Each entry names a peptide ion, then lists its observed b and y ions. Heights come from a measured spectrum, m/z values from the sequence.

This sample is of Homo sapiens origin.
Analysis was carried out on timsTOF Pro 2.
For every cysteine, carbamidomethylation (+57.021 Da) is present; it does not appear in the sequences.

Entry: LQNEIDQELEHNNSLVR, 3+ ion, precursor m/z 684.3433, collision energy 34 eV
[
474.303 (46) y4
485.235 (74) b4
541.291 (70) y9^2+
588.346 (50) y5
605.812 (70) y10^2+
669.842 (71) y11^2+
702.389 (77) y6
727.355 (100) y12^2+
783.897 (52) y13^2+
839.448 (86) y7
848.418 (41) y14^2+
905.440 (92) y15^2+
968.491 (38) y8
969.469 (24) y16^2+
1081.575 (10) y9
1338.676 (28) y11
]

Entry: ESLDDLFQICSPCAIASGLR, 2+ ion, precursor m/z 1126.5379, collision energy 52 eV
[
432.257 (57) y4
445.193 (100) b4
503.294 (80) y5
560.220 (23) b5
616.378 (44) y6
673.304 (74) b6
687.415 (56) y7
820.372 (72) b7
847.445 (14) y8
944.498 (44) y9
948.431 (39) b8
1031.530 (47) y10
1191.561 (57) y11
1304.645 (56) y12
1579.772 (37) y14
]

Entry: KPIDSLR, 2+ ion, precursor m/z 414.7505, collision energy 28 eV
[
375.235 (37) y3
490.262 (48) y4
541.298 (10) b5
603.346 (58) y5
700.399 (100) y6
]

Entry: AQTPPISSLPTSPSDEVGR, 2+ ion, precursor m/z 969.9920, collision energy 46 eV
[
200.103 (23) b2
331.209 (47) y3
398.203 (58) b4
460.251 (45) y4
662.310 (53) y6
695.372 (100) b7
759.363 (50) y7
782.404 (29) b8
895.488 (32) b9
947.443 (41) y9
1044.496 (28) y10
1093.589 (26) b11
1157.580 (28) y11
1244.612 (31) y12
1331.644 (42) y13
1444.728 (13) y14
]

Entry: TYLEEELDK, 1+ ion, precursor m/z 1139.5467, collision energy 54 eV
[
504.266 (59) y4
507.245 (41) b4
633.309 (100) y5
762.352 (37) y6
765.330 (43) b6
875.436 (48) y7
993.441 (5) b8
]

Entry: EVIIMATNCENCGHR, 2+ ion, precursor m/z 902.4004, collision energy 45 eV
[
342.202 (100) b3
369.199 (34) y3
455.286 (55) b4
529.230 (22) y4
586.327 (60) b5
643.273 (39) y5
657.364 (13) b6
758.412 (31) b7
772.315 (6) y6
932.346 (50) y7
1046.389 (20) y8
1147.437 (37) y9
1218.474 (35) y10
1349.514 (23) y11
1462.598 (39) y12
1575.682 (26) y13
]

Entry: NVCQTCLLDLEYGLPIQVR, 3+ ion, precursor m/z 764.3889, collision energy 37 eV
[
306.695 (16) y5^2+
374.149 (31) b3
402.246 (19) y3
502.208 (14) b4
515.330 (33) y4
603.255 (28) b5
612.383 (100) y5
725.467 (19) y6
763.286 (10) b6
782.488 (36) y7
876.370 (22) b7
945.552 (38) y8
989.454 (18) b8
1074.594 (14) y9
1104.481 (8) b9
1187.678 (14) y10
1302.705 (19) y11
1415.789 (8) y12
]

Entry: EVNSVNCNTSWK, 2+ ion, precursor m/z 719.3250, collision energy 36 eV
[
343.161 (50) b3
430.193 (49) b4
521.272 (84) y4
635.315 (56) y5
795.345 (31) y6
909.388 (100) y7
1008.457 (14) y8
1018.426 (24) b9
1095.489 (40) y9
1209.532 (57) y10
]